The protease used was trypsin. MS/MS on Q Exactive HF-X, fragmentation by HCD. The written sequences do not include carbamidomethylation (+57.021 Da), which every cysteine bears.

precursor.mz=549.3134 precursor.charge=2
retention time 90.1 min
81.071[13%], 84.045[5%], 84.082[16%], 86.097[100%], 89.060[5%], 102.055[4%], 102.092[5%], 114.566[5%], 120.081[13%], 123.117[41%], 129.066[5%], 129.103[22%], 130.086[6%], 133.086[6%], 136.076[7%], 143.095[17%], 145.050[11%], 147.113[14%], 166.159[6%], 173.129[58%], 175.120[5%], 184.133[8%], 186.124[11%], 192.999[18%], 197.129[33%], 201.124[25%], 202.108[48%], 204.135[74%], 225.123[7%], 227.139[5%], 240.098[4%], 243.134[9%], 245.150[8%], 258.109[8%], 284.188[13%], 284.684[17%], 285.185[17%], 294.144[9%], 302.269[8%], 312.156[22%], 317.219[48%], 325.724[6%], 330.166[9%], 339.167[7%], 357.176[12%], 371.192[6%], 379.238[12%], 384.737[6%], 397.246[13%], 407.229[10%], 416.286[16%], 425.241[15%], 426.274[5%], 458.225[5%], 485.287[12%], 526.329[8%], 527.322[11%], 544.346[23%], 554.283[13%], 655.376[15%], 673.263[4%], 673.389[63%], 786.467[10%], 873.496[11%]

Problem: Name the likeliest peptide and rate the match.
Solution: [-17.0265]-QISLEQVLGK
P(correct): 99%

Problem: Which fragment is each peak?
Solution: 86.097 = imm(L/I); 204.135 = y2+; 673.389 = y6+; 173.129 = internal IS-CO; 317.219 = y3+; 197.129 = a2+; 201.124 = internal IS; 544.346 = y5+; 312.156 = b3+; 129.103 = y1-H2O+; 416.286 = y4+; 84.082 = imm(K-NH3); 425.241 = b4+; 655.376 = y6-H2O+; 147.113 = y1+; 554.283 = b5+; 397.246 = a4+; 357.176 = internal EQV; 485.287 = y9-NH3++; 186.124 = y2-H2O+; 527.322 = y5-NH3+; 786.467 = y7+; 407.229 = b4-H2O+; 330.166 = internal SLE; 243.134 = internal LE; 294.144 = b3-H2O+; 258.109 = internal EQ; 225.123 = b2+; 339.167 = internal EQV-H2O; 384.737 = y7-H2O++; 371.192 = internal LEQ; 130.086 = y1-NH3+; 84.045 = a1+; 458.225 = internal SLEQ; 102.055 = imm(E); 240.098 = internal EQ-H2O

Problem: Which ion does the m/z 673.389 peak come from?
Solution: The peak at m/z 673.389 is the ion y6+, which here means the last 6 residues (EQVLGK), charge 1+.

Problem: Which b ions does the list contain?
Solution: b2, b3, b4 and b5.

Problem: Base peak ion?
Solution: m/z 86.097: imm(L/I), the immonium ion of leucine or isoleucine.